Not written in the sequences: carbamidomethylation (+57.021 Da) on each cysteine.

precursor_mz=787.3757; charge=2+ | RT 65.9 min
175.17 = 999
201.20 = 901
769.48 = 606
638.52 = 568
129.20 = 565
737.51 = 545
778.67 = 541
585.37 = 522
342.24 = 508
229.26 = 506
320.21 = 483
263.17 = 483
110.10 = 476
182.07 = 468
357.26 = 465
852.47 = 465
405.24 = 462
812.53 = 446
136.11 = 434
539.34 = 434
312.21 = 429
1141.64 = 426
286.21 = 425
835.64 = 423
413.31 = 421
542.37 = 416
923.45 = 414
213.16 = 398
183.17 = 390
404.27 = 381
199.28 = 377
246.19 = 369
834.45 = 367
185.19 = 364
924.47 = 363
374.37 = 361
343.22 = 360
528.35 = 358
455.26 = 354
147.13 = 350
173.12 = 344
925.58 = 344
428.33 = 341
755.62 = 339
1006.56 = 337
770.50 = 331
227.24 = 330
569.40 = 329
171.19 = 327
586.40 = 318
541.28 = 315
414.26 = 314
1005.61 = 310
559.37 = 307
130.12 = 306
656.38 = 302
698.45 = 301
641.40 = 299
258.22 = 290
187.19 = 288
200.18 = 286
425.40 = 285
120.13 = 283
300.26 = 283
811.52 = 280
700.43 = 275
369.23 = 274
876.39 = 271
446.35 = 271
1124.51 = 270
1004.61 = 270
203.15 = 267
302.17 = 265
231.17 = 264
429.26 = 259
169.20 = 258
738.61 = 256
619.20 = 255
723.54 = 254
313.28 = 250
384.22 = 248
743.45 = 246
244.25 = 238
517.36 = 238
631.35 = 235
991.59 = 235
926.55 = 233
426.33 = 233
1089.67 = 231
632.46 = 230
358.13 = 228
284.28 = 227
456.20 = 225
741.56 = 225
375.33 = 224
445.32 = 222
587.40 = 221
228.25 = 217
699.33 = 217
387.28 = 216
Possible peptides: {"DM[Oxidation]GIW[Dioxidation]ADVVNLHR": 0.90}
Modified residues: oxidation on M2 and dioxidation on W5
Formula: C67H104N20O22S
Monoisotopic mass: 1572.7355 Da
Backbone bonds with an ion: 11 of 12
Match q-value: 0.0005
Precursor neutral mass: 1572.737 Da
Residues whose order the peaks leave open: D1-M2
Peak identities: [(175.17, "y1"), (638.52, "y5"), (737.51, "y6"), (778.67, "parent-18^2"), (320.21, "b3"), (263.17, "b2"), (110.10, "immonium H"), (852.47, "y7"), (539.34, "y4"), (312.21, "y2"), (1141.64, "y9"), (923.45, "y8"), (656.38, "y11^2"), (425.40, "y3"), (700.43, "b12^2"), (369.23, "y6^2"), (302.17, "b3-18"), (738.61, "y6 iso1")]

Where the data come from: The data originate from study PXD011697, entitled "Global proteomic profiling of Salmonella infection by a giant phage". Experimental condition: organism: Salmonella enterica serovar Typhimurium; material: cells; medium: M9CA medium with glucose. Protease: trypsin. Measurements were performed with Orbitrap Fusion Lumos as the instrument. Fragment tolerance: 0.5 m/z.